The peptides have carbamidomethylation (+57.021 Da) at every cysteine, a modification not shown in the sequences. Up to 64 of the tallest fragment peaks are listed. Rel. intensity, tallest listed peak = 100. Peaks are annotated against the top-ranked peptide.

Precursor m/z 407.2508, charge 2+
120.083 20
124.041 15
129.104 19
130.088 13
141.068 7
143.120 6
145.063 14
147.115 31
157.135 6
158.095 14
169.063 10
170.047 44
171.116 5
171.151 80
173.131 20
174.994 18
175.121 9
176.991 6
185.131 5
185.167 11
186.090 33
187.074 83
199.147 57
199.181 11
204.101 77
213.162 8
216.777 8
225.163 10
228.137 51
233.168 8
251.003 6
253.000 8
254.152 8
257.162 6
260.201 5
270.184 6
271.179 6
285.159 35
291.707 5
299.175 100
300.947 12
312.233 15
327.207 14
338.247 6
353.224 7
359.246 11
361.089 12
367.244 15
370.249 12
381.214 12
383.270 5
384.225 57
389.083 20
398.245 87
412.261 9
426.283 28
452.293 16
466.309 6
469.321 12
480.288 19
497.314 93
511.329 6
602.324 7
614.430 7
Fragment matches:
204.101 → y2
199.147 → b2
312.233 → b3
497.314 → b5
187.074 → y2-NH3
480.288 → b5-NH3
171.151 → a2
398.245 → parent-H2O(2+)
Call: VVINAINA (leaning, 80%)
Precursor neutral mass: 812.487 Da

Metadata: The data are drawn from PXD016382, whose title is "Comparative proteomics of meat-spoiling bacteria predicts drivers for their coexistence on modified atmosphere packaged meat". Sample conditions: material: bacterial cells; medium: meat simulation medium; time: exponential growth phase. The proteins had been digested by trypsin. Recorded with HCD fragmentation (instrument: Q Exactive HF-X).